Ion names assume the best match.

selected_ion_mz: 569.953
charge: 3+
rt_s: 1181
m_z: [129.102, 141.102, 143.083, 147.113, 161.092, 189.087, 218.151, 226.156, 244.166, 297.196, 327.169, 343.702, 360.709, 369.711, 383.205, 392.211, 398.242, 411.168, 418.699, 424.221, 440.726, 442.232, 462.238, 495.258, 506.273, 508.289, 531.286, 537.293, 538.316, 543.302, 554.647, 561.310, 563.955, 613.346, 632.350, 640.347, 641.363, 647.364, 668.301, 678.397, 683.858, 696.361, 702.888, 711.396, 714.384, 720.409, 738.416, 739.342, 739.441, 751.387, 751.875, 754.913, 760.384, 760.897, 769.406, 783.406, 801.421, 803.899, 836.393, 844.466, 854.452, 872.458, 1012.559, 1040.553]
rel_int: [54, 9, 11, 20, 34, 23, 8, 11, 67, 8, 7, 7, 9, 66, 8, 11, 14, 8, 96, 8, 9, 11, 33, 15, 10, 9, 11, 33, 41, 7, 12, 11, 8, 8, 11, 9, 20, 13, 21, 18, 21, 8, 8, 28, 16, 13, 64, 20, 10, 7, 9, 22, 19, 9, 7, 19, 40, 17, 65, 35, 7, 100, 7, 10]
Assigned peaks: {"y1": 147.113, "y2": 244.166, "y3": 411.168, "y5": 668.301, "y6": 739.342, "y7": 836.393, "y7++": 418.699, "y13++": 696.361, "y14++": 760.384, "y15++": 803.899, "b2": 189.087, "b7": 714.384, "b8": 801.421, "b9": 872.458, "b11": 1040.553, "y1-H2O": 129.102, "y2-H2O": 226.156, "y4-H3PO4": 442.232, "y6-H3PO4": 641.363, "y7-H3PO4": 738.416, "y7-H3PO4++": 369.711, "y13-H3PO4++": 647.364, "y14-H3PO4++": 711.396, "y14-H2O++": 751.387, "y14-NH3++": 751.875, "y15-H3PO4++": 754.913, "b8-H2O": 783.406, "b8-H2O++": 392.211, "b9-H2O": 854.452, "b13-H2O++": 640.347, "b14-H3PO4++": 683.858, "a2": 161.092, "a9": 844.466, "a11": 1012.559, "prec-H3PO4+++": 537.293, "prec-H2O+++": 563.955, "int. AA": 143.083, "int. ASAP": 327.169}
Possible peptides:
* TSQVRAASAPAKES(ph)PK | near certain, 98%
Molecular formula: C68H119N22O27P; Monoisotopic mass: 1706.8353 Da; Matched intensity: 77%; Cleavages seen: 11 of 15; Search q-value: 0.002; Protein: Treacle protein (Tcof1, O08784); Residues: 781-796; Organism: Mus musculus; Order not fixed by the main ion series: V4-A7, K12-E13

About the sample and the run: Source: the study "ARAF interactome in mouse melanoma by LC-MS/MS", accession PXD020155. Source organism: Mus musculus. Experimental condition: strain: NRAS-mutated mouse melanoma cells; material: cultured melanoma cells; medium: HAM F-12 with 10% fetal bovine serum; extract: anti-ARAF immunoprecipitation, on-bead tryptic digest. Proteins were cut into peptides with trypsin. Instrument: Q Exactive HF-X; fragmentation: HCD.